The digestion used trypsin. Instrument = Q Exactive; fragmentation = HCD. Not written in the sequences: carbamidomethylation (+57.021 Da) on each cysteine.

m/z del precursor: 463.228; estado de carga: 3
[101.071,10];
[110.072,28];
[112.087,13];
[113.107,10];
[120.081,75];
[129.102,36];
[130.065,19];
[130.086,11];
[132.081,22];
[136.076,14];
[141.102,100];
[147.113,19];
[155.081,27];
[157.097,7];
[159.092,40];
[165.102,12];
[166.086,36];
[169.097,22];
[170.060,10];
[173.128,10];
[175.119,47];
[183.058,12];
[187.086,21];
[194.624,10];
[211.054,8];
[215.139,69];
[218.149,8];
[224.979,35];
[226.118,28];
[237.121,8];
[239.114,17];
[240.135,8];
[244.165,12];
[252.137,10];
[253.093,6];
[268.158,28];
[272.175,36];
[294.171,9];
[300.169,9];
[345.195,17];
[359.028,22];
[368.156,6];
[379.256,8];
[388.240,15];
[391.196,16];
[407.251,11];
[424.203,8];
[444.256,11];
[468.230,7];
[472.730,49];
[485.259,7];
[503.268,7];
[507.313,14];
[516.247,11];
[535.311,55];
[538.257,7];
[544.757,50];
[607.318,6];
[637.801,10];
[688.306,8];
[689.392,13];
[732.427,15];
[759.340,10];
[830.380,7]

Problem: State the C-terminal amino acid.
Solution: Arginine, symbol R.

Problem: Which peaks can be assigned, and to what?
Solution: y1 at 175.119, y3 at 388.240, y3++ at 194.624, y4 at 503.268, y4++ at 252.137, y8++ at 424.203, y9++ at 472.730, y10++ at 516.247, y11++ at 544.757, y12++ at 637.801, b2 at 300.169, y4-H2O at 485.259, y6-NH3 at 688.306, y7-NH3 at 759.340, y8-NH3 at 830.380, a2 at 272.175, internal-PAA at 240.135, R-NH3 immonium at 112.087, W immonium at 159.092

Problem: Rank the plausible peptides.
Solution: LWGSPAASDDGRR
Confidence in the match: 0.99
Other contenders: none